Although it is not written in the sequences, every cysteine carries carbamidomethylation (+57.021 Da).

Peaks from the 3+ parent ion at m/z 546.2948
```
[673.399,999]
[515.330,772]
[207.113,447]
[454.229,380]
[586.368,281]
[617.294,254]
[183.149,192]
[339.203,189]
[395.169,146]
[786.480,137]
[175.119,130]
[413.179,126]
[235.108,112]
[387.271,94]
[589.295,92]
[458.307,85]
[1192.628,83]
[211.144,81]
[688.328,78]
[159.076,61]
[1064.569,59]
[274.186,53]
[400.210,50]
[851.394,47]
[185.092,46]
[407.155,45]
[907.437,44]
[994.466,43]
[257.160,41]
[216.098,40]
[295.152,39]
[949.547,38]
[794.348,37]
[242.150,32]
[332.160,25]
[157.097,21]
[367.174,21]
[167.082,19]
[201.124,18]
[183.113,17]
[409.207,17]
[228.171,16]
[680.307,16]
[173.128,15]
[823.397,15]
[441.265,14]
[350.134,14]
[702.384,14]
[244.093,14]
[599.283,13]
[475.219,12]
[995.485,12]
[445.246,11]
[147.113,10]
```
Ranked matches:
1. AYPIQDYISAGAIVR [0.99]
Modified residues: none
Elemental formula: C75H117N19O22
Theoretical neutral mass: 1635.8621 Da
Error: +0.3 ppm
Matched intensity: 85%
Bonds covered: 13 of 14
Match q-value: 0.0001
Protein match: Saccharopine dehydrogenase (aass-1, U4PFH6)
Protein's organism: Caenorhabditis elegans
Neutral mass: 1635.863 Da
Order not fixed by the main ion series: A1-Y2
Ions assigned: 159.08 int SA, 173.13 int IS-CO, 175.12 y1, 183.11 int IS-H2O, 183.15 int PI-CO, 201.12 int IS, 207.11 a2, 211.14 int PI, 216.10 int SAG, 235.11 b2, 242.15 int IQ, 244.09 int QD, 257.16 y2-NH3, 274.19 y2, 332.16 b3, 339.20 int PIQ, 387.27 y3, 407.16 int QDY, 445.25 b4, 454.23 int PIQD, 458.31 y4, 515.33 y5, 586.37 y6, 617.29 int PIQDY, 673.40 y7, 688.33 b6, 786.48 y8, 823.40 a7, 851.39 b7, 949.55 y9, 1064.57 y10, 1192.63 y11

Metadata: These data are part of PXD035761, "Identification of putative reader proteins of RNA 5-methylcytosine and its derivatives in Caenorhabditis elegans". Derived from Caenorhabditis elegans. The sample: material: whole worm lysate, RNA bait pulldown; time: gravid adult; medium: NGM plates with E. coli HB101. Digestion enzyme: trypsin. The mass spectrometer used for acquisition was Q Exactive. Charge deconvolution was applied to those fragments whose charge was readable.